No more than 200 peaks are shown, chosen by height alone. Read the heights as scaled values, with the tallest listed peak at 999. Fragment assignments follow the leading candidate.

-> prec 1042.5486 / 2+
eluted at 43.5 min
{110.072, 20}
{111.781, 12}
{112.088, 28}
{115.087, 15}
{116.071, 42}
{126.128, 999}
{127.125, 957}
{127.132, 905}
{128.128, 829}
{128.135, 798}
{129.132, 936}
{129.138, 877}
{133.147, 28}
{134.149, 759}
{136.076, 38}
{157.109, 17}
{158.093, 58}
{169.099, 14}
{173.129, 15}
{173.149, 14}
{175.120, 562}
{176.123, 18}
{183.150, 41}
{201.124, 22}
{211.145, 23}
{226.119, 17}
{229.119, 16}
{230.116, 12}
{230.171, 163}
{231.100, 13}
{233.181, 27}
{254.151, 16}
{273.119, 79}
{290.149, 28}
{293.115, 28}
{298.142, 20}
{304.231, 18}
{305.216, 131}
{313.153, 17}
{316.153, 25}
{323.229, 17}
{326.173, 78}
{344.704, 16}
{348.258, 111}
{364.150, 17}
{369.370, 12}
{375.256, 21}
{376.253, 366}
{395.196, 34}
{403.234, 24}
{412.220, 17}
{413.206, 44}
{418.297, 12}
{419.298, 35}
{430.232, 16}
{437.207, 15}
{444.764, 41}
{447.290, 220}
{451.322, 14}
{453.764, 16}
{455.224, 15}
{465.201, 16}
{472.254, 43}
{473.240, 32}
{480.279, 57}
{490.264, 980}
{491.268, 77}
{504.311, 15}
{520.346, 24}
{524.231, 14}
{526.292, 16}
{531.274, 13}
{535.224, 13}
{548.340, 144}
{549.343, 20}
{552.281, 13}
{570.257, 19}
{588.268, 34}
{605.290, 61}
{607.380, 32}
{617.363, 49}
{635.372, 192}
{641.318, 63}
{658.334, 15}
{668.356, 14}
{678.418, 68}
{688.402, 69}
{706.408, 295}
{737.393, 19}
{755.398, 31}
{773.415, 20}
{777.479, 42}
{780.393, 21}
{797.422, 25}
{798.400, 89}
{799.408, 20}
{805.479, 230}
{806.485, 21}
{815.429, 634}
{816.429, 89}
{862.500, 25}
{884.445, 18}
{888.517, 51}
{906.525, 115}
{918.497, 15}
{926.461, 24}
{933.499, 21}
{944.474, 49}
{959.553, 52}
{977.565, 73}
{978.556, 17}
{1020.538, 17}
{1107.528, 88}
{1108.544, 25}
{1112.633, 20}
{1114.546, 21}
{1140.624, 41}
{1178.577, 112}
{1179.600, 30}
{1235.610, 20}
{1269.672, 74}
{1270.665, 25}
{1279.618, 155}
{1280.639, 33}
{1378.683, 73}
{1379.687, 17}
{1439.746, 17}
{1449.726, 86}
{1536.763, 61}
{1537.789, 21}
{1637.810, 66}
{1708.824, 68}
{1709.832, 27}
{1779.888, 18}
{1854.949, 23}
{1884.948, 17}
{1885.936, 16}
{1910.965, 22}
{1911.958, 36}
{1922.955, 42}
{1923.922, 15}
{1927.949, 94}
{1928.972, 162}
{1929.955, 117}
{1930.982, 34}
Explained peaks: 175.12 is y1; 290.15 is y2; 403.23 is y3; 490.26 is y4; 605.29 is y5; 815.43 is y7; 944.47 is y8; 1107.53 is y9; 1178.58 is y10; 1279.62 is y11; 1378.68 is y12; 1449.73 is y13; 1536.76 is y14; 1637.81 is y15; 376.25 is b1; 447.29 is b2; 548.34 is b3; 635.37 is b4; 706.41 is b5; 805.48 is b6; 906.53 is b7; 977.57 is b8; 1140.62 is b9; 1269.67 is b10; 157.11 is y1-H2O; 158.09 is y1-NH3; 273.12 is y2-NH3; 472.25 is y4-H2O; 473.24 is y4-NH3; 588.27 is y5-NH3; 797.42 is y7-H2O; 798.40 is y7-NH3; 926.46 is y8-H2O; 617.36 is b4-H2O; 688.40 is b5-H2O; 888.52 is b7-H2O; 959.55 is b8-H2O; 348.26 is a1; 419.30 is a2; 520.35 is a3; 607.38 is a4; 678.42 is a5; 777.48 is a6; 1112.63 is a9; 173.13 is VT-CO internal; 183.15 is PL-CO internal; 201.12 is VT internal; 211.15 is PL internal; 229.12 is LD internal; 293.12 is YE internal; 298.14 is LDS-H2O internal; 316.15 is LDS internal; 326.17 is PLD internal; 364.15 is AYE internal; 413.21 is PLDS internal; 465.20 is TAYE internal; 526.29 is PLDSL internal; 641.32 is PLDSLD internal; 112.09 is immonium R-NH3; 136.08 is immonium Y; 305.22 is tag ion; 126.13 is reporter ion; 127.13 is reporter ion; 127.13 is reporter ion; 128.13 is reporter ion; 128.14 is reporter ion; 129.13 is reporter ion; 129.14 is reporter ion; 133.15 is reporter ion; 134.15 is reporter ion; 176.12 is y1 13C; 491.27 is y4 13C; 549.34 is b3 13C; 799.41 is y7-NH3 13C; 806.49 is b6 13C; 816.43 is y7 13C; 1270.67 is b10 13C; 1379.69 is y12 13C
Match: (tmtpro)-AATSAVTAYEPLDSLDR (prob. 99%)
Intensity explained: 88%
Bond coverage: 15 of 16
Organism: Mus musculus
Measured neutral mass: 2083.083 Da
Order not fixed by the main ion series: P11-L12

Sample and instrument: The biological source of the sample is Mus musculus. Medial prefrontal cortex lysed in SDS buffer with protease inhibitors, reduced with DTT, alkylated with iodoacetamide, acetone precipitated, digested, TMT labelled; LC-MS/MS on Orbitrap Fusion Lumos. Experimental condition: material: medial prefrontal cortex. Digestion protease: trypsin. The data come from Orbitrap Fusion Lumos.